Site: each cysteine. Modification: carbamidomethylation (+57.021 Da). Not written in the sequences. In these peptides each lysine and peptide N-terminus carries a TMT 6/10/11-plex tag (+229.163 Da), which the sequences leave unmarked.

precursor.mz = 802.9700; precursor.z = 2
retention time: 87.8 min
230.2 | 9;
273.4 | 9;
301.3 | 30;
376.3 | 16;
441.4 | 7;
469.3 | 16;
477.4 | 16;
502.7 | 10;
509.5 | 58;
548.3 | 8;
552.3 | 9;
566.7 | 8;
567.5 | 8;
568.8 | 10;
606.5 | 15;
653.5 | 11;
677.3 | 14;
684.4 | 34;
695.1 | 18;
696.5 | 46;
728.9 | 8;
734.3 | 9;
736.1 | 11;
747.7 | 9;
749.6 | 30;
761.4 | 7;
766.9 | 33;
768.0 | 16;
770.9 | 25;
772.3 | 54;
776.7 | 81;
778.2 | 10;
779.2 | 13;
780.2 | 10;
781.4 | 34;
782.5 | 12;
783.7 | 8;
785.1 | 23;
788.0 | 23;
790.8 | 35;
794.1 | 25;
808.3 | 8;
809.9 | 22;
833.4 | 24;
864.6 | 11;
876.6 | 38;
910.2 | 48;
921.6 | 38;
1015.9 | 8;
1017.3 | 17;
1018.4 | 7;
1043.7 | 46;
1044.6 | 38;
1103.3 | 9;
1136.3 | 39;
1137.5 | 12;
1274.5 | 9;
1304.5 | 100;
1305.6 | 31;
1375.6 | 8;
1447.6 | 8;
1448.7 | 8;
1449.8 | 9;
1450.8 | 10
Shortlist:
  APAPELLPANVAGR - very high, 99%
Modifications: only the fixed ones
Molecular formula: C69[13C]4H122N19[15N]O20
Error: +0.4 ppm
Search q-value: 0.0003
Protein match: tRNA-splicing endonuclease subunit Sen54 (TSEN54, Q7Z6J9)
Protein positions: 317-330
Precursor neutral mass: 1603.925 Da
Matched peaks: 1304.5 [y13] | 910.2 [y9] | 1136.3 [y11] | 921.6 [b7] | 684.4 [y7] | 1305.6 [y13 isotope] | 301.3 [b1] | 794.1 [prec-H2O++] | 695.1 [b5] | 469.3 [b3] | 677.3 [b5-H2O] | 1137.5 [y11 isotope] | 568.8 [y11++] | 548.3 [b4-H2O] | 808.3 [b6] | 441.4 [a3]

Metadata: Sample origin: Homo sapiens. Conditions of this sample: run type: fraction series; material: hiPSC-derived pancreatic endocrine cells and adult pancreatic islets (mixed in TMT pool); extract: basic pH reversed-phase peptide fraction. Proteins were digested with trypsin. Setup: Orbitrap Fusion, CID. Fragments were measured at unit resolution, so match them within 0.5 m/z.